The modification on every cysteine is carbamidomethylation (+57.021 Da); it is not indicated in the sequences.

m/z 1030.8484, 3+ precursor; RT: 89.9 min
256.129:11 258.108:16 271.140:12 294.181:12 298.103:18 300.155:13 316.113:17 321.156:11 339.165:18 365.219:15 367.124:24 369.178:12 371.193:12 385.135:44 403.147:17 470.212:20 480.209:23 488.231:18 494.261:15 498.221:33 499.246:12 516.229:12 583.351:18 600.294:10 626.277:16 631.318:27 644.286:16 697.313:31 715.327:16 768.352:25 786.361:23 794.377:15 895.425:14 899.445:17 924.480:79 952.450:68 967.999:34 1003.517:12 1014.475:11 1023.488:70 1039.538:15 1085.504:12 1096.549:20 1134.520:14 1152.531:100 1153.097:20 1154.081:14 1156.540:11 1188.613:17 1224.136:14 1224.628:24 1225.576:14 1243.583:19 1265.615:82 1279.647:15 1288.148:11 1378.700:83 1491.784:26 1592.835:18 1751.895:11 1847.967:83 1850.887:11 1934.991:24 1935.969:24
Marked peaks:
* 1152.531 = y10
* 1378.700 = y12
* 1847.967 = y17
* 1265.615 = y11
* 924.480 = y17 2+
* 1023.488 = y9
* 952.450 = y8
* 385.135 = b4-H2O
* 967.999 = y18 2+
* 498.221 = b5-H2O
* 697.313 = b7-H2O
* 631.318 = y5
* 1491.784 = y13
* 768.352 = b8-H2O
* 1934.991 = y18
* 1224.628 = y24 2+ M+1
* 786.361 = b8
* 1096.549 = y21 2+
* 1153.097 = y22 2+
* 1243.583 = b13
* 1592.835 = y14
* 488.231 = a5
* 298.103 = b3-H2O
* 403.147 = b4
* 899.445 = b9
* 316.113 = b3
* 1188.613 = y23 2+
* 258.108 = int(DAA)
* 715.327 = b7
* 626.277 = b6-H2O
* 644.286 = b6
* 365.219 = y3
* 794.377 = y6
* 1279.647 = y25-NH3 2+
* 494.261 = y4
* 1134.520 = y10-H2O
* 1225.576 = b13-H2O
* 895.425 = y7
* 1224.136 = y24 2+
* 300.155 = int(ALD)
* 1085.504 = b11
* 271.140 = int(QAA)
* 294.181 = y2
* 1003.517 = y19 2+
* 516.229 = b5
* 371.193 = int(AALD)
* 256.129 = int(ASP)
* 1014.475 = b10
* 1156.540 = b12
* 1288.148 = y25 2+
Peptide call: EGESIQAALDAASPGTTILIEAGTYHEAFK
Match probability: 0.99
Calculated monoisotopic mass: 3089.5193 Da
Precursor error: +1.3 ppm
Matched intensity: 86%
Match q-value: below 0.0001
Precursor neutral mass: 3089.523 Da
Order not shown by the fragments: E1-E3, P14-T16, F29-K30

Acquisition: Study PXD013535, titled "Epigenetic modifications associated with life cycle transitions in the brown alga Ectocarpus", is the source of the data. The analysed material came from Ectocarpus siliculosus. The sample: strain: Ec32; material: histones from isolated nuclei; extract: acid-extracted histones, SDS-PAGE gel band, protease digest. Digestion protease: trypsin. Recorded with HCD fragmentation (instrument: Q Exactive HF-X).